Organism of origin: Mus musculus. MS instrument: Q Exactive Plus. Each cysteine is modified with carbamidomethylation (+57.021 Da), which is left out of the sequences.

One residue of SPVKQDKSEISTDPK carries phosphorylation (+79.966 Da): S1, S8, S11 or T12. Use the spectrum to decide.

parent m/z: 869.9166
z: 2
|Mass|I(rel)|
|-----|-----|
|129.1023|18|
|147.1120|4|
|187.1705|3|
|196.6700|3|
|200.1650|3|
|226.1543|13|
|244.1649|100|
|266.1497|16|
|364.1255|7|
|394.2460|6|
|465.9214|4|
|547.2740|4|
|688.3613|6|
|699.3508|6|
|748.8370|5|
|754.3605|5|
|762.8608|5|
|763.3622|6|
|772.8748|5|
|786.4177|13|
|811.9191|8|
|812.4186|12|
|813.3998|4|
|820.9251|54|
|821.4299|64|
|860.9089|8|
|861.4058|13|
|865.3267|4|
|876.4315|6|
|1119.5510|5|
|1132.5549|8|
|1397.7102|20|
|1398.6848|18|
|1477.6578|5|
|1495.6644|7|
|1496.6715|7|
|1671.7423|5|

The modification is on S1: S(+79.97)PVKQDKSEISTDPK. Fits S1, not S8: b(3) at 364.1255, y(12)++ at 688.3613 and y(14)++ at 786.4177. The assignment to S1 agrees with b(3) at 364.1255, y(12)++ at 688.3613 and y(14)++ at 786.4177, while the assignment to S11 does not. S1 fits b(3) at 364.1255, y(12)++ at 688.3613 and y(14)++ at 786.4177; the alternative, T12, fails to.

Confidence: firm
Peaks accounted for:
129.1023	y(1)-H2O
147.1120	y(1)
226.1543	y(2)-H2O
244.1649	y(2)
266.1497	b(3)-H3PO4
364.1255	b(3)
394.2460	b(4)-H3PO4
547.2740	y(5)
688.3613	y(12)++
699.3508	b(13)-H3PO4++
786.4177	y(14)++
820.9251	precursor-H3PO4++
821.4299	precursor-H3PO4++ isotope
860.9089	precursor-H2O++
861.4058	precursor-NH3++
876.4315	y(8)
1119.5510	y(10)
1477.6578	b(13)-H2O
1495.6644	b(13)
1496.6715	b(13) isotope